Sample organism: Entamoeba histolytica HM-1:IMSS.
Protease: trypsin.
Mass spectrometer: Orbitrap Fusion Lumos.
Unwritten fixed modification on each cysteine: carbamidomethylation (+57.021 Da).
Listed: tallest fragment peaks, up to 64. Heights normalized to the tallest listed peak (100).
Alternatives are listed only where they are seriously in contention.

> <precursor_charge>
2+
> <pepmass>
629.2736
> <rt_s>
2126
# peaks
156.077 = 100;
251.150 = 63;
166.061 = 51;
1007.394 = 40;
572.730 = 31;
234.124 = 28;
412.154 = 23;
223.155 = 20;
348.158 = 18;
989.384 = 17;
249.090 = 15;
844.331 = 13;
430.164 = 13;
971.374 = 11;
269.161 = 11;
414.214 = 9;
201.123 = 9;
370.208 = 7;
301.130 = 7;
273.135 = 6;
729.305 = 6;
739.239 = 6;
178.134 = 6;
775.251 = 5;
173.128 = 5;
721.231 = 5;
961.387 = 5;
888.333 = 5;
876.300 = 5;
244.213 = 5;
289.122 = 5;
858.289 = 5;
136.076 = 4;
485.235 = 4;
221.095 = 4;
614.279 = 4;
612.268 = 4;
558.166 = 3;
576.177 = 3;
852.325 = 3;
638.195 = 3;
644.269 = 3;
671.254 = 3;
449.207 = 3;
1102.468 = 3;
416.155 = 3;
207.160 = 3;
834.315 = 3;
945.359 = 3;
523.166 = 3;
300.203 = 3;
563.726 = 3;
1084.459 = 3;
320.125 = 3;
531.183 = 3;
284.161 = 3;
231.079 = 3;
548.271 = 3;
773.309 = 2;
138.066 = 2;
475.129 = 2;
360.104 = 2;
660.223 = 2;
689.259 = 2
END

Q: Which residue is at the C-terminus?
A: H, histidine.

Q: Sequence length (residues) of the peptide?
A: The peptide has 10 residues.

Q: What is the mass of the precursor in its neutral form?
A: Neutral mass: 1256.533 Da; formula: (m/z − 1.00728) × 2.

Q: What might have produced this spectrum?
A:
1. IHYDDEDTLH [confident]

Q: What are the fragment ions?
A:
y1 156.077
y2 269.161
y3 370.208
y4 485.235
y5 614.279
y6 729.305
y7 844.331
y8 1007.394
y9++ 572.730
b2 251.150
b3 414.214
b5 644.269
b6 773.309
b7 888.333
b8 989.384
b9 1102.468
y1-H2O 138.066
y9-H2O++ 563.726
b8-H2O 971.374
b9-H2O 1084.459
a2 223.155
a8 961.387
internal HY-CO 273.135
internal HY 301.130
internal DDE 360.104
internal HYD 416.155
internal DDED 475.129
internal YDDE 523.166
internal HYDD 531.183
Y immonium 136.076

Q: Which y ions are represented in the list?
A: y1, y2, y3, y4, y5, y6, y7, y8 and y9.

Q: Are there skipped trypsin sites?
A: Count: 0.

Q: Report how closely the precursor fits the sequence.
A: The mass error is +1.4 ppm, as the calculated m/z is 629.2727.